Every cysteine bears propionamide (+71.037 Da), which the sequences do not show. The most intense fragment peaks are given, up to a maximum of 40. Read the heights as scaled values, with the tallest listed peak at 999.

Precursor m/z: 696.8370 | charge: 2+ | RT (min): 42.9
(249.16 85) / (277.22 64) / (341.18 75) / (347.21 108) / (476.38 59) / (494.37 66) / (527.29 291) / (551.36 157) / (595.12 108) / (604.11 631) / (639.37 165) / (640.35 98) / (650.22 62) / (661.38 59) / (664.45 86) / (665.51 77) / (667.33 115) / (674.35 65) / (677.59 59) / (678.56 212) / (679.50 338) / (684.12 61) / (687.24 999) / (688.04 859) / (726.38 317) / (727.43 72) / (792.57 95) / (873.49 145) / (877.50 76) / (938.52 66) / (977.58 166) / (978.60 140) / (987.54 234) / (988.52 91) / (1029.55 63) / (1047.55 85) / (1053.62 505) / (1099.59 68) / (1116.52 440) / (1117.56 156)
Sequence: LYENFSYETVK (99%)
Mods: none | Precursor mass error: -1.0 ppm | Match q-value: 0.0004 | Order not shown by the fragments: L1-Y2, T9-K11
Peak labels:
| m/z | ion |
|---|---|
| 1116.52 | y9 |
| 726.38 | y6 |
| 987.54 | y8 |
| 639.37 | y5 |
| 1117.56 | y9 iso1 |
| 873.49 | y7 |
| 667.33 | b5 |
| 347.21 | y3 |
| 988.52 | y8 iso1 |
| 249.16 | a2 |
| 727.43 | y6 iso1 |
| 1099.59 | y9-NH3 |
| 494.37 | y8(2+) |
| 277.22 | b2 |
| 1029.55 | b8-NH3 |
| 650.22 | b5-NH3 |
| 476.38 | y4 |

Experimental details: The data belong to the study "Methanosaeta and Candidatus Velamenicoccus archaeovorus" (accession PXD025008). Digested with trypsin. Which instrument and fragmentation? LTQ Orbitrap Velos and CID. The fragment scans are low resolution (about ±0.5 m/z).